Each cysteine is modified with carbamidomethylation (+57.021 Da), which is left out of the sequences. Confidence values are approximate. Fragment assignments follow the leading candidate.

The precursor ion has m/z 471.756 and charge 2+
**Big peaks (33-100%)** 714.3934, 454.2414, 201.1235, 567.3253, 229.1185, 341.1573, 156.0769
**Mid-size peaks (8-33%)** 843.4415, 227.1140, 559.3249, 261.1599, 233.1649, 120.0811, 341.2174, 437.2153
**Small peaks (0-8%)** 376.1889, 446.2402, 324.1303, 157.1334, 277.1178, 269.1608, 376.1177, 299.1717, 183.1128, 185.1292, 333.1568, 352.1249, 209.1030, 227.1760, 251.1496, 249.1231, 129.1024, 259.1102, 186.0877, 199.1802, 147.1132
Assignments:
y1 +H: 156.0769
y2 +A: 227.1140
y3 +N: 341.1573
y4 +L: 454.2414
y5 +L: 567.3253
y6 +F: 714.3934
y7 +E: 843.4415
b2 +VE: 229.1185
b3 +F: 376.1889
y2-H2O: 209.1030
y3-NH3: 324.1303
y4-NH3: 437.2153
a2: 201.1235
internal NA: 186.0877
internal LL-CO: 199.1802
internal LL: 227.1760
internal FL-CO: 233.1649
internal EF-CO: 249.1231
internal EF-H2O: 259.1102
internal FL: 261.1599
internal EF: 277.1178
internal LNA: 299.1717
internal LLN: 341.2174
imm(F): 120.0811
Best candidate: VEFLLNAH (prob. 99%)
Modifications: none; Formula: C44H67N11O12; Calculated mass: 941.4971 Da; Bonds covered: 7 of 7; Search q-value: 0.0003; Protein's organism: Homo sapiens; Termini: one end was not made by the enzyme

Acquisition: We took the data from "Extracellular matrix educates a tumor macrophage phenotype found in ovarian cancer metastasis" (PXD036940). The biological source of the sample is Homo sapiens. Digest: trypsin. The instrument used was Q Exactive.